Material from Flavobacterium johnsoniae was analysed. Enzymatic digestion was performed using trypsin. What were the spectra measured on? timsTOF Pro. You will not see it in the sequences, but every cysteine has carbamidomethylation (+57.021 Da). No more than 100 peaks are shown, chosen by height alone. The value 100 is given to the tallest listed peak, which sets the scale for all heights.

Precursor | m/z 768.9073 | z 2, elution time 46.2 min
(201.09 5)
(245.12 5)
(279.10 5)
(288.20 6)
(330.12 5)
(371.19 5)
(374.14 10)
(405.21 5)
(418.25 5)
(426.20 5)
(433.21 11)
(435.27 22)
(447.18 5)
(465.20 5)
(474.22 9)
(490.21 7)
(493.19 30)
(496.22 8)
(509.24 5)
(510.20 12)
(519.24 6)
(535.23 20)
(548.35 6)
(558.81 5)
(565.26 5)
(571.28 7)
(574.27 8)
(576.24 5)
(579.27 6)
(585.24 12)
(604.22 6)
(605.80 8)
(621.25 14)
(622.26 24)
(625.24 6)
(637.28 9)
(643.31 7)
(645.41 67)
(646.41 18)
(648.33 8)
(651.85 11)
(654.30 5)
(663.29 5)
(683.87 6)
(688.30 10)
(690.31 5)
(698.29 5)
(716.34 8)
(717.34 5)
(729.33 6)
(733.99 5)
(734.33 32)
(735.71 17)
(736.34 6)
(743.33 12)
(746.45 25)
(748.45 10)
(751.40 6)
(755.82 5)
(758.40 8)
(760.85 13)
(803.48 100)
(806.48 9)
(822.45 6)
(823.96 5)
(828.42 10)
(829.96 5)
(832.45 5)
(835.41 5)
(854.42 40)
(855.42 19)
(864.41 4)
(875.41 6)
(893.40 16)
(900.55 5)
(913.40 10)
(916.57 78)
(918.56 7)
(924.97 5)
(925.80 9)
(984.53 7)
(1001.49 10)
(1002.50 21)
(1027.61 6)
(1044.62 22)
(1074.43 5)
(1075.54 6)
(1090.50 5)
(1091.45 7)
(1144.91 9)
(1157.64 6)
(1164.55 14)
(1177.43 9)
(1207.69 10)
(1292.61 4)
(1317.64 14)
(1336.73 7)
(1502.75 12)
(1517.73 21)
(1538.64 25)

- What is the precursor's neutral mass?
  Neutral mass = 2 × (m/z − 1.00728) = 1535.800 Da.

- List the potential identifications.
  1) EAEYQLGTPIFLR [99%]

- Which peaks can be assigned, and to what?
  803.48 y7 | 916.57 y8 | 645.41 y5 | 734.33 b6 | 493.19 b4 | 746.45 y6 | 1044.62 y9 | 435.27 y3 | 646.41 y5 13C | 621.25 b5 | 1207.69 y10 | 716.34 b6-H2O | 1336.73 y11 | 548.35 y4 | 604.22 b5-NH3 | 1027.61 y9-NH3 | 288.20 y2 | 465.20 a4 | 717.34 b6-H2O 13C | 201.09 b2 | 418.25 y3-NH3
Probably mixed in: WGQYFPNFGTYR, charge 2, m/z 768.35; its peaks: 535.23 b4 | 854.42 y7 | 1001.49 y8 | 1164.55 y9 | 1292.61 y10